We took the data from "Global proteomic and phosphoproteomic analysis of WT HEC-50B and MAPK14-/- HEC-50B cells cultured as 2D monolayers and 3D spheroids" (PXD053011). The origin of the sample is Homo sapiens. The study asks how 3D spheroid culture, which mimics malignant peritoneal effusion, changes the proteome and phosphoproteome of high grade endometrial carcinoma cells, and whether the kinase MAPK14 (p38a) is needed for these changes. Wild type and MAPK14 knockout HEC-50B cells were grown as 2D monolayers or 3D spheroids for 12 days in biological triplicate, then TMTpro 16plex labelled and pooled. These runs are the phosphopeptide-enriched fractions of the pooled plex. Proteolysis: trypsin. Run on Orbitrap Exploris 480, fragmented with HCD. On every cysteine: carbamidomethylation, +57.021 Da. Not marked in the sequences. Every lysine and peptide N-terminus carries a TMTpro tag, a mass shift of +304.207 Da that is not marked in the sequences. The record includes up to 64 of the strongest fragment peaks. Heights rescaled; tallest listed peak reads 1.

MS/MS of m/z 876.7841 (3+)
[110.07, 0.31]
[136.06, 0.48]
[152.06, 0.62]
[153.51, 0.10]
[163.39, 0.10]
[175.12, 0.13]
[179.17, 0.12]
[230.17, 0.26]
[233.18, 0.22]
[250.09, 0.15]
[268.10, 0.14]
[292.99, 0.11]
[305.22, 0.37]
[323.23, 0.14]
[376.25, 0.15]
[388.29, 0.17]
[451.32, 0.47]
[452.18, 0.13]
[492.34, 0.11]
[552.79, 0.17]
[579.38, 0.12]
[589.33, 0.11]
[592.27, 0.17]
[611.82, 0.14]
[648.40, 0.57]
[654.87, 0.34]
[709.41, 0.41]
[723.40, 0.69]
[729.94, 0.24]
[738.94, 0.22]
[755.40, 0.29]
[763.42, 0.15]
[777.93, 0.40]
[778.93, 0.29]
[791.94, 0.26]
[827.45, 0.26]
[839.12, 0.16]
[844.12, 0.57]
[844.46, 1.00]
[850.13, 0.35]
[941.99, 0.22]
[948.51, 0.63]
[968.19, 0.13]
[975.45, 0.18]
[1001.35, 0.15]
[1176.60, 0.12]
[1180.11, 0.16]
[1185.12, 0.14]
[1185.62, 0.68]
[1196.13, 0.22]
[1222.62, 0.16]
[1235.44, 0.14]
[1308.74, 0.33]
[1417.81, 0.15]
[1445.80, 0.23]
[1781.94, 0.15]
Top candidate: AKNEQEHHAGGDS[Phospho]QK 0.99
Modified residues: phosphorylation on S13
Matched intensity: 50%
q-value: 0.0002
Protein's organism: Homo sapiens
Neutral mass: 2627.330 Da
Residues whose order the peaks leave open: K2-E6, G10-D12
Fragment assignments:
  110.07 imm(H)
  305.22 intact tag
  376.25 b1
  451.32 y1
  579.38 y2
  592.27 y8++
  611.82 y9-H3PO4++
  648.40 y3-H3PO4
  654.87 b6++
  723.40 b7++
  763.42 y4-H3PO4
  791.94 b8++
  827.45 b9++
  844.12 prec-H3PO4+++
  844.46 prec-H3PO4+++ M+1
  941.99 b12++
  948.51 y7-H3PO4
  975.45 y6
  1222.62 y9-H3PO4
  1308.74 b6
  1417.81 a7
  1445.80 b7